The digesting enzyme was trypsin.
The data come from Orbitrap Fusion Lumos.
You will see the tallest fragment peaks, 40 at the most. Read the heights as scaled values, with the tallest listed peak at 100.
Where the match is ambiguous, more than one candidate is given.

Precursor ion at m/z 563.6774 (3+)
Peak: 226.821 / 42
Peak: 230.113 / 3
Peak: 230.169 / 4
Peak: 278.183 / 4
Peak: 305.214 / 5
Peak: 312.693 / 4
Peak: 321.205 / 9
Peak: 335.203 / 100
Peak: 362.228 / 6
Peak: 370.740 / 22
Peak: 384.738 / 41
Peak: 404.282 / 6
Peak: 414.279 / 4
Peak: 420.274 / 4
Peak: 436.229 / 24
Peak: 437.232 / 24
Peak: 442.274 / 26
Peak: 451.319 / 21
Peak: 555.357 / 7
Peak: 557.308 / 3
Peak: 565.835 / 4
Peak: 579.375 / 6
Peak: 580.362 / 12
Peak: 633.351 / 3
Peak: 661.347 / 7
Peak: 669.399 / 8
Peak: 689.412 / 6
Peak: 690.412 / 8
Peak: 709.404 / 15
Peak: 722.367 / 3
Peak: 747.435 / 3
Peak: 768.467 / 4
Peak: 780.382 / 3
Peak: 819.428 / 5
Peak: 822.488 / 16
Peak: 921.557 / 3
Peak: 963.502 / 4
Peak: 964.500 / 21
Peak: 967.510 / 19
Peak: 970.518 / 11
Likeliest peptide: [+304.2071]-HINVVLEEK[+304.2071], 99%
Molecular formula: C64[13C]14H131N15[15N]4O21 | Share of listed intensity explained: 51% | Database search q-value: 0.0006 | Protein match: Large ribosomal subunit protein uL22 (rplV, Q6MJ19) | Protein positions: 102-110 | Protein's organism: Bdellovibrio bacteriovorus | Observed mass: 1688.010 Da | Specificity: one end was not made by the enzyme | Order not fixed by the main ion series: none
Fragment ions: 278.183: b2^2, 305.214: cleaved tag, 335.203: b3^2, 384.738: b4^2, 414.279: a1, 442.274: b1, 451.319: y1, 555.357: b2, 580.362: y2, 669.399: b3, 709.404: y3, 768.467: b4, 822.488: y4, 921.557: y5